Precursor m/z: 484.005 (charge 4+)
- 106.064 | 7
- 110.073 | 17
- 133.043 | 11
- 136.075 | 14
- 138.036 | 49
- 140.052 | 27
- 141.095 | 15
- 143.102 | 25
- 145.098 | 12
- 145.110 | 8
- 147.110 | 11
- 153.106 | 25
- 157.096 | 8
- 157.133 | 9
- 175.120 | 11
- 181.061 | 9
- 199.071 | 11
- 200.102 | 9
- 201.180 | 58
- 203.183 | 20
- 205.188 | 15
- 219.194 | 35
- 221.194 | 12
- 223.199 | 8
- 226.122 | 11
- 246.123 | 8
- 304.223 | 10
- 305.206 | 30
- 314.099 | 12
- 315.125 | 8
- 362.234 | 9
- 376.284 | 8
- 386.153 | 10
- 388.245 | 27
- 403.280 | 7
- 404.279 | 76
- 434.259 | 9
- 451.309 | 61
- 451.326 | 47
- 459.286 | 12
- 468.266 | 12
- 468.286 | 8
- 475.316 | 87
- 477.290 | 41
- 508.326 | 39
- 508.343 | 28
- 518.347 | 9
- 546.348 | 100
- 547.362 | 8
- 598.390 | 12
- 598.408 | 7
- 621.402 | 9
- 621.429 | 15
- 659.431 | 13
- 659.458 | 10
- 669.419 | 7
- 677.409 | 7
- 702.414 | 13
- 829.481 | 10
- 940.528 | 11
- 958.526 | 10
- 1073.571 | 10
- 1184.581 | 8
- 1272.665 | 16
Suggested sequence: [iTRAQ8plex]-TAPQC[Carbamidomethyl]LC[Carbamidomethyl]EAFK[iTRAQ8plex] (confidence 98%)
Theoretical neutral mass: 1932.0059 Da
Share of listed intensity explained: 19%
Neutral mass: 1931.991 Da
Order taken from the database: T1-A2, P3-Q4, C5-E8
Assignments: 133.043 [immonium C(cam)] | 451.326 [y1] | 459.286 [b2-H2O] | 477.290 [b2] | 546.348 [a3] | 598.390 [y2] | 669.419 [y3] | 702.414 [b4]

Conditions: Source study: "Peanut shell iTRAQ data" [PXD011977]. The sample analysed here came from Arachis hypogaea. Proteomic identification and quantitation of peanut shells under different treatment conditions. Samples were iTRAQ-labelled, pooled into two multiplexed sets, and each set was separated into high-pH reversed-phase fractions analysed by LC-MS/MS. Experimental condition: run type: fraction series; material: shell; extract: high-pH reversed-phase peptide fraction; itraq channels: mixed treatment conditions. Protease used: trypsin. The instrument in this experiment was TripleTOF 5600.